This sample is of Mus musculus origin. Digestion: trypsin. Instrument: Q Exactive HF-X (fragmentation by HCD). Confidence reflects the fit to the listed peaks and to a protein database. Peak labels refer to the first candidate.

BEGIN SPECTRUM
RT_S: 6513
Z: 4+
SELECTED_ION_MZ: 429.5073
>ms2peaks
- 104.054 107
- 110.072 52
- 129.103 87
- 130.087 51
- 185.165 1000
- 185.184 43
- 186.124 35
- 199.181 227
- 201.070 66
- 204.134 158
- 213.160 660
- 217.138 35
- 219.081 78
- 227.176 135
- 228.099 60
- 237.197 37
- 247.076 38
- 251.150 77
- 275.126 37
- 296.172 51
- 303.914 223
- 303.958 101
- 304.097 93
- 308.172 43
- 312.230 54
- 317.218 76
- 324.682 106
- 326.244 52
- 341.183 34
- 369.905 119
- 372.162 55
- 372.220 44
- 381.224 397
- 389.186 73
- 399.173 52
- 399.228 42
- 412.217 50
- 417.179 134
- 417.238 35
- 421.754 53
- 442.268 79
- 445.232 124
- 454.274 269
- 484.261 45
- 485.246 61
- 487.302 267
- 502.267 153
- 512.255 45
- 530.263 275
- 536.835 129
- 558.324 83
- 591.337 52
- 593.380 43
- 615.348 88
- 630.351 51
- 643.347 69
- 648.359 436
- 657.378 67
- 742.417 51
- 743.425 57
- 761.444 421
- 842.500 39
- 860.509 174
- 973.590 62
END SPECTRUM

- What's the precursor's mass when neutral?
  That works out to 1714.000 Da: (m/z − 1.00728) × 4.

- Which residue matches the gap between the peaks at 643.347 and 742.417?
  Peak-to-peak difference 99.070; matches valine (V), residue mass 99.068.

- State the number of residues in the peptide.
  Peptide length = 16 residues.

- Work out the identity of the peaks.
  immonium M 104.054; immonium H 110.072; y1-H2O 129.103; y1-NH3 130.087; internal IV-CO 185.165; y2-H2O 186.124; a2 199.181; y2 204.134; internal IV 213.160; internal N[+0.9840]M-CO 219.081; b2 227.176; internal N[+0.9840]M 247.076; internal HL 251.150; internal HH 275.126; y5(2+) 296.172; internal GN[+0.9840]M 304.097; internal LGH 308.172; internal VIV 312.230; y3 317.218; y6(2+) 324.682; internal IVI 326.244; y7(2+) 381.224; b4 399.228; internal LGN[+0.9840]M 417.179; internal LGHH 445.232; y4 454.274; y9(2+) 487.302; a5 502.267; b5-H2O 512.255; b5 530.263; y10(2+) 536.835; y5 591.337; y11(2+) 593.380; b6 643.347; y6 648.359; b7 742.417; y7 761.444; y8 860.509; y9 973.590

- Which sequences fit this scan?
  LLGN[+0.9840]MIVIVLGHHLGK
Confidence in the match: 95%